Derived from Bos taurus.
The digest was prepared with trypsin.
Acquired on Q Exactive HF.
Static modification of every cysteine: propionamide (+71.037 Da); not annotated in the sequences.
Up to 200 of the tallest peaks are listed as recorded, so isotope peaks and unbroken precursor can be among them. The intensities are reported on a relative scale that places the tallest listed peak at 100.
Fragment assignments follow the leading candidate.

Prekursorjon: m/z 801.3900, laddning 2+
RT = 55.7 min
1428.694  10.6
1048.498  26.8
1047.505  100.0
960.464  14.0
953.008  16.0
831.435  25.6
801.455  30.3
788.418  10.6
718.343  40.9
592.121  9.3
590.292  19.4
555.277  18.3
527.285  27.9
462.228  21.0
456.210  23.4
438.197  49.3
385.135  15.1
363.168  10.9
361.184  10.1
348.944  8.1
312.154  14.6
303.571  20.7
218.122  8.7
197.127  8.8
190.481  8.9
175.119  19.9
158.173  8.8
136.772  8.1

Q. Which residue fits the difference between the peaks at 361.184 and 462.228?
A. The match is threonine (T): gap 101.044, residue mass 101.048.

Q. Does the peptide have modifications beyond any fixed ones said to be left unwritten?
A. Yes, this peptide has cyclisation to pyroglutamate on the N-terminus.

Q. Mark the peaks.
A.
mz,ion
175.119,y1
361.184,y3
462.228,y4
590.292,y5
718.343,y6
831.435,y7
960.464,y8
1047.505,y9
312.154,b3
456.210,b5
555.277,b6
438.197,b5-H2O
197.127,a2
527.285,a6

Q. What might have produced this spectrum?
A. (pyro)-QLSSGVSEIQQTADR (0.99)

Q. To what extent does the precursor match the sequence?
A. A theoretical m/z of 801.3919 puts the error at -2.4 ppm.

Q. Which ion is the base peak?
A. m/z 1047.505 is identified as y9, representing the last 9 residues (SEIQQTADR), charge 1+.